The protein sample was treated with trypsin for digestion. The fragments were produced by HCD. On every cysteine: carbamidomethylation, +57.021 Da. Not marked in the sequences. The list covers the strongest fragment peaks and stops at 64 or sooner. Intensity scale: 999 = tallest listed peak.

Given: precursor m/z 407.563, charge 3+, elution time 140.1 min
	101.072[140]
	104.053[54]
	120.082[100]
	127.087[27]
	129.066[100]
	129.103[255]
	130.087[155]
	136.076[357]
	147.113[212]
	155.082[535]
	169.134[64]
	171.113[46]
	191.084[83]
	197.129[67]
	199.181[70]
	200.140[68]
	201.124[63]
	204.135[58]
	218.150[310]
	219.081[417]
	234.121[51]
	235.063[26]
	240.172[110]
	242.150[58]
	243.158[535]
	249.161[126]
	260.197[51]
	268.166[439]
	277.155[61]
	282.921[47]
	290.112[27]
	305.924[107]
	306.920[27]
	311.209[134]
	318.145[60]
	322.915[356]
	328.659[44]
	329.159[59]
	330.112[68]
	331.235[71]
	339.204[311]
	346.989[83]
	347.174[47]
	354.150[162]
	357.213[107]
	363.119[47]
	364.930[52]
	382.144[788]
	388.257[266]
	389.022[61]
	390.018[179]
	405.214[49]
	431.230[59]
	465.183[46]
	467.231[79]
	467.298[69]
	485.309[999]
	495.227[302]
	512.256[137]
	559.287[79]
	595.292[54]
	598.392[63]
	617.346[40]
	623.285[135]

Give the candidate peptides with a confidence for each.
M(ox)AYLQIPGIAK - 99%

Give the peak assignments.
147.113,y1
218.150,y2
331.235,y3
388.257,y4
485.309,y5
243.158,y5(2+)
598.392,y6
219.081,b2
382.144,b3
495.227,b4
623.285,b5
129.103,y1-18
130.087,y1-17
200.140,y2-18
201.124,y2-17
155.082,b2-64
318.145,b3-64
431.230,b4-64
559.287,b5-64
191.084,a2
354.150,a3
467.231,a4
595.292,a5
171.113,internal-GI
242.150,internal-LQ
249.161,internal-YL-28
268.166,internal-IPG
277.155,internal-YL
339.204,internal-QIP
405.214,internal-YLQ
101.072,imm(Q)
104.053,imm(M)
136.076,imm(Y)

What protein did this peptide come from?
Calcium-activated chloride channel regulator 1 (CLCA1, A8K7I4), residues 550 to 560.

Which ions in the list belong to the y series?
y1, y2, y3, y4, y5 and y6.

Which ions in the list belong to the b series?
b2, b3, b4 and b5.